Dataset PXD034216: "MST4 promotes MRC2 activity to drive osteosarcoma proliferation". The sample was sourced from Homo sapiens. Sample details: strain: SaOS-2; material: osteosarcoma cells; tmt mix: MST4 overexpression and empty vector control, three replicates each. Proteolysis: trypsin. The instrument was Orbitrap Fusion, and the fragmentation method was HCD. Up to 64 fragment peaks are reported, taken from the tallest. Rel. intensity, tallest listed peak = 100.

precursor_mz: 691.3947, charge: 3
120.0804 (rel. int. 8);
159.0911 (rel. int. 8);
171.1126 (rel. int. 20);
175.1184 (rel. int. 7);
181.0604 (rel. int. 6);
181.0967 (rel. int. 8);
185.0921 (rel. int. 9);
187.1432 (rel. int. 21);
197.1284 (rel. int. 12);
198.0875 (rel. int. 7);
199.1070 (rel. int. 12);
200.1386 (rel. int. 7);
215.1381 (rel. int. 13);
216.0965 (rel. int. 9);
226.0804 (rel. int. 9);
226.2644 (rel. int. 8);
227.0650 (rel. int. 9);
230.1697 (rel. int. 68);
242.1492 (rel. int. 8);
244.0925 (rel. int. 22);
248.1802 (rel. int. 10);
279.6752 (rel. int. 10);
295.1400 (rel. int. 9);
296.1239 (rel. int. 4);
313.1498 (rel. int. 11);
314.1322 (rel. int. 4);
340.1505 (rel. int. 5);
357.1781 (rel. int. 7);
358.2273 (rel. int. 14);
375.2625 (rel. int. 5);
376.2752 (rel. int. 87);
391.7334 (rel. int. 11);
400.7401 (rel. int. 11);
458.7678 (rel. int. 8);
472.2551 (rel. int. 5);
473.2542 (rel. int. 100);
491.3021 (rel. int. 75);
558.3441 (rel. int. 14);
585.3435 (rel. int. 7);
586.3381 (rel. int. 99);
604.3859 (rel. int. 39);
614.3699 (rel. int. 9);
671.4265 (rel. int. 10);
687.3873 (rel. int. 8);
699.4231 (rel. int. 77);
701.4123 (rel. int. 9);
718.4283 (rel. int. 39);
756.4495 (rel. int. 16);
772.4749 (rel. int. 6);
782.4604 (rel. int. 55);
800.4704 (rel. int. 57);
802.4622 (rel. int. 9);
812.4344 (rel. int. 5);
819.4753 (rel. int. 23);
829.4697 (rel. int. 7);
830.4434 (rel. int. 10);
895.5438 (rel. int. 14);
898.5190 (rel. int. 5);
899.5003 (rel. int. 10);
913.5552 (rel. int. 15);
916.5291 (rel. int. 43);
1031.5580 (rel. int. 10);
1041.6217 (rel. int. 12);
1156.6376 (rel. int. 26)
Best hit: (+229.16)-QDIITLQDPTNLDK(+229.16) - 99%
Theoretical neutral mass: 2071.1567 Da; Precursor error: +2.7 ppm; Explained intensity: 84%; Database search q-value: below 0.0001; Source protein: RING-type E3 ubiquitin-protein ligase PPIL2 (PPIL2, Q13356); Residues: 153-166; Order not fixed by the main ion series: none
Assignments: 473.2542 is b2; 586.3381 is b3; 376.2752 is y1; 699.4231 is b4; 491.3021 is y2; 230.1697 is whole tag; 800.4704 is b5; 782.4604 is b5-H2O; 916.5291 is y6; 718.4283 is y4; 604.3859 is y3; 1156.6376 is b8; 819.4753 is y5; 244.0925 is internal QD; 187.1432 is internal IT-CO; 171.1126 is internal PT-CO; 913.5552 is b6; 558.3441 is a3; 358.2273 is b1; 895.5438 is b6-H2O; 215.1381 is internal IT; 197.1284 is internal IT-H2O; 199.1070 is internal PT; 1041.6217 is b7; 313.1498 is internal PTN; 671.4265 is a4; 1031.5580 is y7; 899.5003 is y6-NH3; 295.1400 is internal PTN-H2O; 216.0965 is internal TN; 181.0967 is internal PT-H2O; 242.1492 is internal LQ; 458.7678 is y6(2+); 357.1781 is internal LQD; 198.0875 is internal TN-H2O; 772.4749 is a5; 898.5190 is y6-H2O; 296.1239 is internal DPT-H2O; 314.1322 is internal DPT